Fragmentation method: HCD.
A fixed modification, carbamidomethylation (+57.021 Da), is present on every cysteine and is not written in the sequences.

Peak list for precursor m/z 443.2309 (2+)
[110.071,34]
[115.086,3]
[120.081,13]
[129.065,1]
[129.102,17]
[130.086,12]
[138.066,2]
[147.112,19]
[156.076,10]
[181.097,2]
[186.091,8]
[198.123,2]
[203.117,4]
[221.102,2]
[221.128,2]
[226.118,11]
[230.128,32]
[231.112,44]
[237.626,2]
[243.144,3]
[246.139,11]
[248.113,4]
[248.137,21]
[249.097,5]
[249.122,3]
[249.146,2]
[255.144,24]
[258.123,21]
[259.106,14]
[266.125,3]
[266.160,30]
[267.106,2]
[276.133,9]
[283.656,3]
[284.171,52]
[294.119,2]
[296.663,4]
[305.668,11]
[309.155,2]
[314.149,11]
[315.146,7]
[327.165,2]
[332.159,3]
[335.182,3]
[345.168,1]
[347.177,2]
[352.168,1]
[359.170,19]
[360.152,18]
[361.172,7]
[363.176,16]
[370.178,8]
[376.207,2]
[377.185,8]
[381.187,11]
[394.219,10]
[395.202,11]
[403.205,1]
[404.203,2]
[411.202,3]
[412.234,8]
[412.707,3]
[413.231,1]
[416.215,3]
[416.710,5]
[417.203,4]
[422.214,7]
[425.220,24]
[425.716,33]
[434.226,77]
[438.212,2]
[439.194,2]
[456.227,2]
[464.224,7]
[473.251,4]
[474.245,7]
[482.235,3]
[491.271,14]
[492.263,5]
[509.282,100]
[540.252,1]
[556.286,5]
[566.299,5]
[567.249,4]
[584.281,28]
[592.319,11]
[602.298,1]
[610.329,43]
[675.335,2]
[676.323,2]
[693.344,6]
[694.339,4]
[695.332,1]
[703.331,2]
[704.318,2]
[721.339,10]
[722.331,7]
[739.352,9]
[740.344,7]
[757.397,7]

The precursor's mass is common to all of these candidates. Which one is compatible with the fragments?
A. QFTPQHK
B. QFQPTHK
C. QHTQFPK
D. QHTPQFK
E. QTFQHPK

It's A: QFTPQHK.

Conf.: 0.99
Fragment ions: {"y1+": 147.112, "y2+": 284.171, "y3+": 412.234, "y4+": 509.282, "y4++": 255.144, "y5+": 610.329, "y5++": 305.668, "y6+": 757.397, "b2+": 276.133, "b3+": 377.185, "b6+": 739.352, "b6++": 370.178, "y1-H2O+": 129.102, "y1-NH3+": 130.086, "y2-H2O+": 266.160, "y3-H2O+": 394.219, "y3-NH3+": 395.202, "y4-H2O+": 491.271, "y5-H2O+": 592.319, "y5-H2O++": 296.663, "b2-H2O+": 258.123, "b2-NH3+": 259.106, "b3-H2O+": 359.170, "b3-NH3+": 360.152, "b4-H2O+": 456.227, "b5-H2O+": 584.281, "b6-H2O+": 721.339, "b6-NH3+": 722.331, "b6-H2O++": 361.172, "a2+": 248.137, "parent-H2O++": 434.226, "PQ-CO internal": 198.123, "FT-CO internal": 221.128, "PQ internal": 226.118, "FT-H2O internal": 231.112, "FT internal": 249.122, "QH internal": 266.125, "TPQ-H2O internal": 309.155, "TPQ internal": 327.165, "PQH internal": 363.176, "TPQH internal": 464.224, "imm H": 110.071, "imm F": 120.081}